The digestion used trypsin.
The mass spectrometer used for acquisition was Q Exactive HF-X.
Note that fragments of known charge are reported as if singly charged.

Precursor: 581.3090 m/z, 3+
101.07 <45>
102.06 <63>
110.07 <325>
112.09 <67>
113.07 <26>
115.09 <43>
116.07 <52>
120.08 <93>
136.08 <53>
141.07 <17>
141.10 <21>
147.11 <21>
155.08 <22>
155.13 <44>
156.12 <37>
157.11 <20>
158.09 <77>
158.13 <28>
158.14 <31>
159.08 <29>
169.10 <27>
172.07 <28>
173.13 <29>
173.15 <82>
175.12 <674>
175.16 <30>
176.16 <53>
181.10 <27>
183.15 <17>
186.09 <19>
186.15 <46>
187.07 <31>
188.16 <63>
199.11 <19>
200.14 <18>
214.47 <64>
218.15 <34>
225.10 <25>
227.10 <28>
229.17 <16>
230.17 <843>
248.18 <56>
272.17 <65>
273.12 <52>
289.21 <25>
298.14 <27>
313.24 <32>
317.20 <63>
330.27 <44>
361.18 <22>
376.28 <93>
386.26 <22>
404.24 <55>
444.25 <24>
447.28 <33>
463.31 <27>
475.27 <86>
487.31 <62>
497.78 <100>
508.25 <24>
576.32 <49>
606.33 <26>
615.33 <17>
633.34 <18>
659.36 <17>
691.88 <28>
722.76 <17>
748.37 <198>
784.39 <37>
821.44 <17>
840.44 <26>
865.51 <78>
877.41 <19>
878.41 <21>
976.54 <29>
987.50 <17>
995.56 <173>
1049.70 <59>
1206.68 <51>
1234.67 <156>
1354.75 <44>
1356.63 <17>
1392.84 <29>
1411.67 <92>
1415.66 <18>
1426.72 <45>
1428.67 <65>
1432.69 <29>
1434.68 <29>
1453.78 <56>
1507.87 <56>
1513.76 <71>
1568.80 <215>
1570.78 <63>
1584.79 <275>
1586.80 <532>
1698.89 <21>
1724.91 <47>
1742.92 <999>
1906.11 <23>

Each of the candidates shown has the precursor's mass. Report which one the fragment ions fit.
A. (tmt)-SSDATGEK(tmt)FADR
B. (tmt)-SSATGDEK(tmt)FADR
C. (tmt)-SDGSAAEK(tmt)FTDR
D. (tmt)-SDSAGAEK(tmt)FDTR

Candidate B. The matched b and y ions number 12 for A, 14 for B, 3 for C and 3 for D.

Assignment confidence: 99%
Fragment matches: 175.12: y1; 361.18: y3; 181.10: y3^2; 508.25: y4; 865.51: y5; 497.78: y6^2; 317.20: b1; 404.24: b2; 475.27: b3; 576.32: b4; 633.34: b5; 748.37: b6; 877.41: b7; 1234.67: b8; 157.11: y1-18; 158.09: y1-17; 273.12: y2-17; 976.54: y6-18; 615.33: b5-18; 289.21: a1; 447.28: a3; 1206.68: a8; 659.36: int. GDEK(tmt); 102.06: immonium E; 112.09: immonium R-17; 120.08: immonium F; 230.17: whole tag; 878.41: b7 iso1